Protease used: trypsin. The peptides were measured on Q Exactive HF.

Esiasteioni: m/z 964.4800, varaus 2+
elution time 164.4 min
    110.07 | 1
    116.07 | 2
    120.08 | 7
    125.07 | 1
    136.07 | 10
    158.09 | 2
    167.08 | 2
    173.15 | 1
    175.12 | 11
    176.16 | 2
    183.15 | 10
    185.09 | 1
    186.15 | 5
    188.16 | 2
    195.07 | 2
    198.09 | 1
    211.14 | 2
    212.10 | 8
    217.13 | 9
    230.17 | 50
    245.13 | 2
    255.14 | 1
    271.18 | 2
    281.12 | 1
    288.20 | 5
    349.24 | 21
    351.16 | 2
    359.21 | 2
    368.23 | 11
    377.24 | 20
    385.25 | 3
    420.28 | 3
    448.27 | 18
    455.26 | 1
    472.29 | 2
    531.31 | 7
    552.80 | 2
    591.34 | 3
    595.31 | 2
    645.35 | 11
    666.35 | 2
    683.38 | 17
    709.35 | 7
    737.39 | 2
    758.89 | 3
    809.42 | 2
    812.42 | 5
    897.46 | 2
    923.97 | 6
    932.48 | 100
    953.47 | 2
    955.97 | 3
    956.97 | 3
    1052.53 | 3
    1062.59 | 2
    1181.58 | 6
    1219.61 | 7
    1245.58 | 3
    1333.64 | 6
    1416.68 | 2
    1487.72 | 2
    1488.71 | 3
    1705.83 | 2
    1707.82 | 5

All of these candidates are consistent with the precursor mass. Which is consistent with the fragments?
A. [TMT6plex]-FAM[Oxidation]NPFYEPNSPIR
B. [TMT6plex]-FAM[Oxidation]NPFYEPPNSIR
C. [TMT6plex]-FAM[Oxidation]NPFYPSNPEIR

Selected: A, [TMT6plex]-FAM[Oxidation]NPFYEPNSPIR. Matched b and y ion counts: 14 for A, 12 for B and 10 for C.

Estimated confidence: 99%
Fragment matches: 932.48 [precursor-CH4SO²⁺], 230.17 [tag ion], 349.24 [a1], 377.24 [b1], 448.27 [b2], 683.38 [y6], 175.12 [y1], 368.23 [y3-NH3], 645.35 [b4-CH4SO], 136.07 [imm Y], 1219.61 [y10], 120.08 [imm F], 709.35 [b4], 531.31 [b3-CH4SO], 1181.58 [b8-CH4SO], 1333.64 [y11], 812.42 [y7], 288.20 [y2], 420.28 [a2], 385.25 [y3], 955.97 [precursor-NH3²⁺], 1052.53 [b7-CH4SO], 1245.58 [b8], 1488.71 [y13-CH4SO M+1], 1487.72 [y13-CH4SO], 158.09 [y1-NH3], 595.31 [b3], 1416.68 [y12-CH4SO], 953.47 [b6], 666.35 [y6-NH3], 472.29 [y4], 271.18 [y2-NH3], 455.26 [y4-NH3]